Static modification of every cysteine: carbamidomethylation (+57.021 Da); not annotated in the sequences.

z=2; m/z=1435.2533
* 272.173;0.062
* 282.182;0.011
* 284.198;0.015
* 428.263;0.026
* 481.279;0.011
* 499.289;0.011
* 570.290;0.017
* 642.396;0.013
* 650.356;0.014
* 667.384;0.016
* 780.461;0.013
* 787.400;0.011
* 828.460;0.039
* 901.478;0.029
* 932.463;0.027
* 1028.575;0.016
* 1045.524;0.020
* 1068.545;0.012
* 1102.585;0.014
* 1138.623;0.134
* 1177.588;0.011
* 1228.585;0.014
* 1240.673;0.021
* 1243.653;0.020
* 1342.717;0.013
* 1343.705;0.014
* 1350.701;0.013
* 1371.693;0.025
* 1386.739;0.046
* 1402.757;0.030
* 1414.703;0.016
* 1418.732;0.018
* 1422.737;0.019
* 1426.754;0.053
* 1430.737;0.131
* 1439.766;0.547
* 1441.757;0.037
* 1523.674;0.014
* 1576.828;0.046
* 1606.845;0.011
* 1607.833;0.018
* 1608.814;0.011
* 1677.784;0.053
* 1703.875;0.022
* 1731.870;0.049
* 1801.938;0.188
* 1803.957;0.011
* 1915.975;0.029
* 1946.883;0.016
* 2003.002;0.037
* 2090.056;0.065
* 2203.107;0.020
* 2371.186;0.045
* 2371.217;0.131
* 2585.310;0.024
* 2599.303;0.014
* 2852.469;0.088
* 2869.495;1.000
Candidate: AVLTNPAISSNPQHPGFPNVGETIGVPR, very strong, 99%
Modifications: none; Molecular formula: C127H201N37O39; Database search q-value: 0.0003; Protein match: Pentalenic acid synthase (SRIMR7_01710, A0ABY3YSC3); Position in protein: 84-111; Order taken from the database: A1-L3, T4-N5, P6-A7, P12-Q13, G16-F17, P18-V20, G21-E22, T23-I24, G25-V26, P27-R28
Assigned peaks: 2869.50 = prec | 1439.77 = y14 | 1801.94 = y17 | 1138.62 = y11 | 1430.74 = b14 | 2371.22 = y23 | 2090.06 = y20 | 272.17 = y2 | 1426.75 = prec-NH3++ | 1731.87 = b17 | 1576.83 = y15 | 828.46 = y8 | 2003.00 = y19 | 901.48 = y17++ | 1915.98 = y18 | 428.26 = y4 | 1045.52 = y20++ | 2203.11 = y21 | 1422.74 = y14-NH3 | 570.29 = int PAISSN | 667.38 = b7 | 284.20 = b3 | 650.36 = b7-NH3 | 780.46 = b8 | 1342.72 = y13 | 642.40 = y6 | 1177.59 = y23-NH3++ | 499.29 = b5 | 282.18 = int PAI | 481.28 = b5-H2O

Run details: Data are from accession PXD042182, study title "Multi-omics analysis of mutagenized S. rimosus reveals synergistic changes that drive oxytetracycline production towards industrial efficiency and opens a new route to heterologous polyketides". The sample under study is from Streptomyces rimosus subsp. rimosus. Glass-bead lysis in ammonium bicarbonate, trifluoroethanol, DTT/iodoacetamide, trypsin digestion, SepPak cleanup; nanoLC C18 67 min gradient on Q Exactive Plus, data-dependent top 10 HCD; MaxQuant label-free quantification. Conditions of this sample: material: cells. Cleavage enzyme: trypsin. Where isotope peaks gave a fragment's charge, it was converted to its singly charged m/z.